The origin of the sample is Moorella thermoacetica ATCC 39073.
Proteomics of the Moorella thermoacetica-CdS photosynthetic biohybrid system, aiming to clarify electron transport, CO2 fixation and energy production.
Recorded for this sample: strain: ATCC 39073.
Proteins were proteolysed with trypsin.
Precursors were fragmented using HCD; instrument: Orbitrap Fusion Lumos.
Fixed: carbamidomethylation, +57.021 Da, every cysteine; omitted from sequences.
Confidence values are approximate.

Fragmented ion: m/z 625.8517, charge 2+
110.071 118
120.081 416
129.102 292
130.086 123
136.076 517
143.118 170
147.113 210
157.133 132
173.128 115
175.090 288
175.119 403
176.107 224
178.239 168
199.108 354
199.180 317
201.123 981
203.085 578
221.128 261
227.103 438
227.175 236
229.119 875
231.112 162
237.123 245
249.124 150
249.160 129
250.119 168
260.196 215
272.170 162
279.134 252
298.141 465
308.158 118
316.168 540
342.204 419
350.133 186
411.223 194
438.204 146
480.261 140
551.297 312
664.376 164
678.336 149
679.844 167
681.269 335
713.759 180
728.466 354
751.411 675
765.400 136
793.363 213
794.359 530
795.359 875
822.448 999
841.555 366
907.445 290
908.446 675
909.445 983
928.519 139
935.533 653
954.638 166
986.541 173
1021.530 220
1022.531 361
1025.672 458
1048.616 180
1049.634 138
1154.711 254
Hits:
#1 MAILASIAFGTR (confidence 99%)
Modifications: none | Elemental formula: C56H95N15O15S | Mass error: +2.9 ppm | Share of listed intensity explained: 25% | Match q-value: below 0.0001 | Precursor neutral mass: 1249.689 Da
Assignments: 175.119 y1, 480.261 y4, 551.297 y5, 664.376 y6, 751.411 y7, 822.448 y8, 935.533 y9, 1048.616 y10, 203.085 b2, 316.168 b3, 175.090 a2, 120.081 imm F